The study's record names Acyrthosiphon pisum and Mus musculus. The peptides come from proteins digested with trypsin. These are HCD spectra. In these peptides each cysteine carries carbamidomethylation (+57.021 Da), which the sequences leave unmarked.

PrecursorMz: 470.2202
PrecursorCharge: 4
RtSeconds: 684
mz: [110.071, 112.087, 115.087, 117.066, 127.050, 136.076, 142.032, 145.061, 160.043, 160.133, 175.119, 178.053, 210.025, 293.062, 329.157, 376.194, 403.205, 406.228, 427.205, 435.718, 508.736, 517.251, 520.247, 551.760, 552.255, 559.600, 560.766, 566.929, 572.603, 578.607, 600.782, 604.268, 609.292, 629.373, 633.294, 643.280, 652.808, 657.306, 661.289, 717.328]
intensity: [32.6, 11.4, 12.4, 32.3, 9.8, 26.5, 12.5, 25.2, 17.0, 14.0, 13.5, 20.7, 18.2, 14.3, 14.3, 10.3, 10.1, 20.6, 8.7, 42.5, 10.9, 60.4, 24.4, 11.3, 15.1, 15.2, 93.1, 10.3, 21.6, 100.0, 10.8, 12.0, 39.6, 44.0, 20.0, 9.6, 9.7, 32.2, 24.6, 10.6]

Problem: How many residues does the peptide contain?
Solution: Residues: 19.

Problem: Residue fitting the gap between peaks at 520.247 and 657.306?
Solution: The two peaks differ by 137.059; this matches histidine (H), residue mass 137.059.

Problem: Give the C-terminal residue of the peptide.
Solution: Arginine, i.e. R.

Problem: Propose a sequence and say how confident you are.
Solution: {"GSGSRQ(+0.98)SPSYGRHGSGSGR": "98%"}

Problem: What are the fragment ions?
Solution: 110.071 is imm. H, 112.087 is imm. R-NH3, 117.066 is a2, 127.050 is b2-H2O, 136.076 is imm. Y, 145.061 is b2, 175.119 is y1, 329.157 is y7 2+, 376.194 is y4, 427.205 is b5-H2O, 435.718 is y9 2+, 508.736 is y10-NH3 2+, 517.251 is y10 2+, 520.247 is y6, 551.760 is y11-H2O 2+, 552.255 is y11-NH3 2+, 559.600 is y16 3+, 560.766 is y11 2+, 578.607 is y17 3+, 600.782 is y12-NH3 2+, 609.292 is y12 2+, 633.294 is a7, 643.280 is b7-H2O, 652.808 is y13 2+, 657.306 is y7, 661.289 is b7, 717.328 is y14 2+

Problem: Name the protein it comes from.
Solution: Hornerin (HRNR, Q86YZ3, Homo sapiens), residues 1132 to 1150.

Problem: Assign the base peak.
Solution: Ion: y17 3+. m/z: 578.607. Corresponds to the last 17 residues (GSRQSPSYGRHGSGSGR), charge 3+.